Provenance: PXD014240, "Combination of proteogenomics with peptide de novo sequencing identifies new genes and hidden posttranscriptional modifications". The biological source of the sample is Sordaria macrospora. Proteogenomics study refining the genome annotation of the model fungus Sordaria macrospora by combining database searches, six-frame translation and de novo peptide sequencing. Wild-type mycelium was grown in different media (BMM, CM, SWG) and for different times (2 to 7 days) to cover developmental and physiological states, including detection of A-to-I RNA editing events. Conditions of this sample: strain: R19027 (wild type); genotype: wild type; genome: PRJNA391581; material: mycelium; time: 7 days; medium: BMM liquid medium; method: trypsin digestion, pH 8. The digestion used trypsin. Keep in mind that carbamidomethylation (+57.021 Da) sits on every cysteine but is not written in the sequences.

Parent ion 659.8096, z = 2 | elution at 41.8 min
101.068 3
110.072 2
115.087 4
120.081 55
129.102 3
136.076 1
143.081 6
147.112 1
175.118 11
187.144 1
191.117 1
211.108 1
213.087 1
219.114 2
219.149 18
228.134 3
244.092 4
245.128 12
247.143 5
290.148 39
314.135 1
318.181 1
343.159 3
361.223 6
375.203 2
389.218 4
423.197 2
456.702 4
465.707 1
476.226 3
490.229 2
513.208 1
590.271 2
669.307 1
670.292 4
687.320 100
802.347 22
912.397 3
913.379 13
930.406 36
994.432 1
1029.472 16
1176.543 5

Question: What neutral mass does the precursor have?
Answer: First m/z − 1.00728, then × 2: 1317.605 Da.

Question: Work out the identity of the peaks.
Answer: 175.118 = y1+ +R; 476.226 = y3+ +WD; 590.271 = y4+ +N; 687.320 = y5+ +P; 802.347 = y6+ +D; 930.406 = y7+ +Q; 465.707 = y7++; 1176.543 = y9+ +FV; 143.081 = b2+ +AA; 290.148 = b3+ +F; 389.218 = b4+ +V; 1029.472 = b9+; 669.307 = y5-H2O+; 670.292 = y5-NH3+; 912.397 = y7-H2O+; 913.379 = y7-NH3+; 456.702 = y7-H2O++; 115.087 = a2+; 361.223 = a4+; 191.117 = internal AF-CO; 213.087 = internal DP; 219.114 = internal AF; 219.149 = internal FV-CO; 228.134 = internal VQ; 244.092 = internal QD; 247.143 = internal FV; 318.181 = internal AFV; 343.159 = internal VQD; 375.203 = internal FVQ; 490.229 = internal FVQD; 513.208 = internal DPNW; 120.081 = F immonium

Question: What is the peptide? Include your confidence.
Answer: {"AAFVQDPNWDR": "very strong"}

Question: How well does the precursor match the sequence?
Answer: The calculated value is m/z 659.8124, and the resulting error is -4.2 ppm.

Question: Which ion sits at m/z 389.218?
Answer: Peak at m/z 389.218, assigned b4+: the first 4 residues (AAFV), charge 1+.

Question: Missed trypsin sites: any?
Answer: No.